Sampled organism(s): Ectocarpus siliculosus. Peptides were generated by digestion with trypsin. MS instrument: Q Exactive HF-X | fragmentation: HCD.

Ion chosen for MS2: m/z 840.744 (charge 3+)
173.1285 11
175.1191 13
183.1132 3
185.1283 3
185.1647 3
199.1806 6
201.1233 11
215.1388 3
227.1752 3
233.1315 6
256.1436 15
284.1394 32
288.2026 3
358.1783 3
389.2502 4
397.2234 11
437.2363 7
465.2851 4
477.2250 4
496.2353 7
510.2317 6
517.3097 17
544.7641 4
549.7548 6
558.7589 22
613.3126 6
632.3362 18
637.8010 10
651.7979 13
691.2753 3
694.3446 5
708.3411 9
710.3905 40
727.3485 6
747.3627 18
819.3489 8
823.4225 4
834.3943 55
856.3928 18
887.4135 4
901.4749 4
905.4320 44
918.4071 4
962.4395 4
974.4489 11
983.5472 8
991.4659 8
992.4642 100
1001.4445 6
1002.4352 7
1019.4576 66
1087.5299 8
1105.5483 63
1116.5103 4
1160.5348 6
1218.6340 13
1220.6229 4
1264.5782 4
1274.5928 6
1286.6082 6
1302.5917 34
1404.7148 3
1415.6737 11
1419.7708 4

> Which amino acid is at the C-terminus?
R = arginine.

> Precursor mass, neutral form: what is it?
2519.210 Da, calculated as (m/z − 1.00728) × 3.

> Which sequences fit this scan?
TVQFHNEYPWIISASDDQTIR
Est. probability: 0.99

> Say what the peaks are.
a2 at 173.13, y1 at 175.12, b2-18 at 183.11, int. II-28 at 199.18, b2 at 201.12, int. TI at 215.14, int. II at 227.18, int. PW-28 at 256.14, int. PW at 284.14, y2 at 288.20, y3 at 389.25, int. PWI at 397.22, b8(2+) at 510.23, y4 at 517.31, y10-17(2+) at 544.76, b9-18(2+) at 549.75, b9(2+) at 558.76, b5 at 613.31, y5 at 632.34, b10(2+) at 651.80, y12-17(2+) at 694.34, b11(2+) at 708.34, b6 at 727.35, y6 at 747.36, y7 at 834.39, b7 at 856.39, y8-18 at 887.41, y8 at 905.43, y9-18 at 974.45, a8 at 991.47, y9 at 992.46, b8-18 at 1001.44, b8-17 at 1002.44, b8 at 1019.46, y10-18 at 1087.53, y10 at 1105.55, b9 at 1116.51, y11 at 1218.63, a10 at 1274.59, b10 at 1302.59, y12 at 1404.71, b11 at 1415.67

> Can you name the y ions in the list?
y1, y2, y3, y4, y5, y6, y7, y8, y9, y10, y11 and y12.

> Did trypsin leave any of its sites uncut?
No missed sites.

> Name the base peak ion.
m/z 992.4642 = y9; the last 9 residues (SASDDQTIR), charge 1+.

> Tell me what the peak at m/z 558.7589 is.
The ion at m/z 558.7589 is b9(2+), corresponding to the first 9 residues (TVQFHNEYP), charge 2+.